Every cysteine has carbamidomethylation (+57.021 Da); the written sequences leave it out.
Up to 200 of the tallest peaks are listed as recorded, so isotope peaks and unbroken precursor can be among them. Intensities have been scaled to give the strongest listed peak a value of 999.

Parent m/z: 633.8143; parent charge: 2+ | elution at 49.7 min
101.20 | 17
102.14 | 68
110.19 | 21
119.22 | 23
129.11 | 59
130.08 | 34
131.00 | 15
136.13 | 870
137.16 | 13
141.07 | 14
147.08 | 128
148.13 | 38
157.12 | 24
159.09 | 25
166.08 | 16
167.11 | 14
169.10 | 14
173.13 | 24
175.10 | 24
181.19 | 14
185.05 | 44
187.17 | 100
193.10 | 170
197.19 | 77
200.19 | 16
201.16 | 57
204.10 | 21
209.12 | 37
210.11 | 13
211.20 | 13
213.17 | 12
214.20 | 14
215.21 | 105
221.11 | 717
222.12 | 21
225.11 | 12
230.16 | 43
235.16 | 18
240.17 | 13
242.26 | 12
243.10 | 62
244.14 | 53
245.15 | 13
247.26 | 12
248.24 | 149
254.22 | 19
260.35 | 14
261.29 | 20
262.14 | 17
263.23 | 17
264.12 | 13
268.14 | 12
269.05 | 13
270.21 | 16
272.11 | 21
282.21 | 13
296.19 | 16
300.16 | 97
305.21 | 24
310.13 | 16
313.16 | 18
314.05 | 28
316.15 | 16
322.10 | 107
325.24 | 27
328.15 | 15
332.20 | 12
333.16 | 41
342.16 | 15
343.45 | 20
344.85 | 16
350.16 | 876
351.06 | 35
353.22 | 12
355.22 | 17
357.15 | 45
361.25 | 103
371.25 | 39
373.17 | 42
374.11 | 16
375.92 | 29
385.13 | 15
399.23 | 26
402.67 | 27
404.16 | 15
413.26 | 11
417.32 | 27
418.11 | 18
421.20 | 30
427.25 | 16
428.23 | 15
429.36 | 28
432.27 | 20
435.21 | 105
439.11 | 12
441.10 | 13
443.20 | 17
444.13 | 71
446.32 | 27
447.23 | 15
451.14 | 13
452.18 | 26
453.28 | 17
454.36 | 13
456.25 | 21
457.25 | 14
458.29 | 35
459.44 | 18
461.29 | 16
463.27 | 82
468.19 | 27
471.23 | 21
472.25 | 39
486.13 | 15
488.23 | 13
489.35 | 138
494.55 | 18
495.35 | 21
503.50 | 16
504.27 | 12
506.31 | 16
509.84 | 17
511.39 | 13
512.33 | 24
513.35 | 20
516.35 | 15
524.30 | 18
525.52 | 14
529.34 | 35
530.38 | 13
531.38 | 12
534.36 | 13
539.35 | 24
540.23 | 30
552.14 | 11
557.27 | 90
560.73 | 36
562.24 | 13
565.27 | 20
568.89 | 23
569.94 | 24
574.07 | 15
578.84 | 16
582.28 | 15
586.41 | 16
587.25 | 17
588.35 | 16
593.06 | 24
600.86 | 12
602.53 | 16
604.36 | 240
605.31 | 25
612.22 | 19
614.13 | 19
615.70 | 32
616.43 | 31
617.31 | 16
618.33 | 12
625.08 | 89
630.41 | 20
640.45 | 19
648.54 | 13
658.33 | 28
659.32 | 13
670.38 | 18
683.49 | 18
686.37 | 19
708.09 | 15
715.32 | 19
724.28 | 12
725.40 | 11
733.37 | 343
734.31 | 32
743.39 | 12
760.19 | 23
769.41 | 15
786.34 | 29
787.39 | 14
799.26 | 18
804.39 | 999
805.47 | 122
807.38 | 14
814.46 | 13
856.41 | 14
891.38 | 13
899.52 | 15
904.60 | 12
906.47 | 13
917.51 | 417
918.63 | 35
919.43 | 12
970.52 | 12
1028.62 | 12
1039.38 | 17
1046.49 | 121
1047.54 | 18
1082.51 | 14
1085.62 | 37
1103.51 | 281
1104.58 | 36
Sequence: YGEIAEDQLTK, probability 99%
Modified residues: none
Backbone bonds with an ion: 9 of 10
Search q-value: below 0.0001
Protein: Putative virion structural protein 8 (SPN3US_0081, G5DEH4)
Observed mass: 1265.614 Da
Assignments:
| m/z | ion |
|---|---|
| 804.39 | y7 |
| 350.16 | b3 |
| 221.11 | b2 |
| 917.51 | y8 |
| 733.37 | y6 |
| 1103.51 | y10 or b10-17 |
| 604.36 | y5 |
| 193.10 | a2 |
| 248.24 | y2 |
| 489.35 | y4 |
| 147.08 | y1 |
| 805.47 | y7+i |
| 1046.49 | y9 |
| 322.10 | a3 |
| 435.21 | a4 |
| 361.25 | y3 |
| 625.08 | precursor-18^2 |
| 463.27 | b4 |
| 129.11 | y1-18 |
| 230.16 | y2-18 |
| 472.25 | y4-17 |
| 1085.62 | y10-18 |
| 918.63 | y8+i |
| 351.06 | b3+i |
| 734.31 | y6+i |
| 786.34 | y7-18 |
| 605.31 | y5+i |
| 1047.54 | y9+i |
| 787.39 | y7-18+i |

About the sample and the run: The sample originates from Salmonella phage SPN3US. Conditions of this sample: material: cells; medium: M9CA medium with glucose. Protease used: trypsin. Which instrument? Orbitrap Fusion Lumos. MS2 resolution: low (0.5 m/z tolerance).